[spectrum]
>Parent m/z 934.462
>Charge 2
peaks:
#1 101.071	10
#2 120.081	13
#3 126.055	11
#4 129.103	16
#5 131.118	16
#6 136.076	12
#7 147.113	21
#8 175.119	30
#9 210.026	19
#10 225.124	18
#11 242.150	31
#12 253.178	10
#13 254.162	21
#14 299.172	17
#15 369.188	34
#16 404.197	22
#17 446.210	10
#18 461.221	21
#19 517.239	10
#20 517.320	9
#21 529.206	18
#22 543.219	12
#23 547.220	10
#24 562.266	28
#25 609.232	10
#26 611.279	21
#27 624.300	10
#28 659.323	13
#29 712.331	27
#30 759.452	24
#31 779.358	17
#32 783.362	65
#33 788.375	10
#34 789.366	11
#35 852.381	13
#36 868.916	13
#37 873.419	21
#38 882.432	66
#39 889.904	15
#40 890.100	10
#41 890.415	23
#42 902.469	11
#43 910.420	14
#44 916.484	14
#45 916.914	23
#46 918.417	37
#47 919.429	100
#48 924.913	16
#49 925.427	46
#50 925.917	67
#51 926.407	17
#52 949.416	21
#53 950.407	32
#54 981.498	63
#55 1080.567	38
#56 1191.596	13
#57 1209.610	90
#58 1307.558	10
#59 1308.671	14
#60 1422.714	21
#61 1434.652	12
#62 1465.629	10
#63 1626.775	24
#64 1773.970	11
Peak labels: 175.119 y(1), 611.279 y(5), 712.331 y(6), 783.362 y(7), 882.432 y(8), 981.498 y(9), 1080.567 y(10), 1209.610 y(11), 1308.671 y(12), 1422.714 y(13), 1626.775 y(15), 242.150 b(2), 299.172 b(3), 446.210 b(4), 659.323 b(6), 1191.596 y(11)-18, 868.916 y(16)-18(2+), 225.124 b(2)-17, 543.219 b(5)-17, 902.469 precursor-64(2+), 101.071 Imm-Q, 136.076 Imm-Y
Likeliest peptide: IQGM[Oxidation]NVEVVVATGYTDR 0.99
Backbone bonds with an ion: 12 of 16
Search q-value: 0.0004
Source protein: OmpA family protein (C7S16_1638, A0AAW9CX88)
Residues: 124-140
Organism: Burkholderia thailandensis
Order taken from the database: I1-Q2, G13-D16

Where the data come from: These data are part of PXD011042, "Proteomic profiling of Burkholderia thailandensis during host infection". Species in the dataset: Homo sapiens and Burkholderia thailandensis. Enzyme used for proteolysis: trypsin. The mass spectrometer was Q Exactive.